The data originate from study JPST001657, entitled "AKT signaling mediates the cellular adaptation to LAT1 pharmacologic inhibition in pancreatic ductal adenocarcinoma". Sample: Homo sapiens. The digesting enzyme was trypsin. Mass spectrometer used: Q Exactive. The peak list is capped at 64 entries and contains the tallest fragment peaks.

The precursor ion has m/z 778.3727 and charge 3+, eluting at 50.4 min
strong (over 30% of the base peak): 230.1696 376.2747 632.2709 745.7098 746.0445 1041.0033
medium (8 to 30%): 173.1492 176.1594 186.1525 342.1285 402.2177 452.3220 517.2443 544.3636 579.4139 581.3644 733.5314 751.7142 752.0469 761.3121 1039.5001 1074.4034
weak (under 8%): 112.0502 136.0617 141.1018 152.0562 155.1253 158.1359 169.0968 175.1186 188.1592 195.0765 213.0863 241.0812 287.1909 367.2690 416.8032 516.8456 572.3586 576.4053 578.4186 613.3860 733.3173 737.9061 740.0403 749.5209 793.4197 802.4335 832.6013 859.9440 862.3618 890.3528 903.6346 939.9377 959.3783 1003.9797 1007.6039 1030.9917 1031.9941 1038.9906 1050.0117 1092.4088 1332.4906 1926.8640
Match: (tmt)-GDDDEES(ph)DEEAVK(tmt)K(tmt) (very high)
Modified residues: a TMT 6/10/11-plex tag on the N-terminus, phosphorylation on S7, a TMT 6/10/11-plex tag on K13 and a TMT 6/10/11-plex tag on K14 | Formula: C85[13C]12H157N19[15N]3O41P | Precursor mass error: +1.5 ppm | Bond coverage: 12 of 13 | Protein match: U4/U6 small nuclear ribonucleoprotein Prp3 (PRPF3, O43395) | Precursor neutral mass: 2332.096 Da | Order not fixed by the main ion series: S7-D8
Peak annotations: 230.17: whole tag, 746.04: prec-98^3+ isotope, 632.27: b4, 745.71: prec-98^3+, 376.27: y1, 517.24: b3, 581.36: y6^2+, 402.22: b2, 452.32: y4^2+, 761.31: b5, 1074.40: b8-98, 733.53: y2, 516.85: y5^2+, 572.36: y6-18^2+, 287.19: b1, 802.43: y10-98^2+, 890.35: b6, 733.32: a5, 1332.49: b10-98, 903.63: y4, 862.36: a6, 416.80: y3^2+, 859.94: y11-98^2+, 959.38: b7-98, 367.27: y2^2+, 832.60: y3, 737.91: y9-98^2+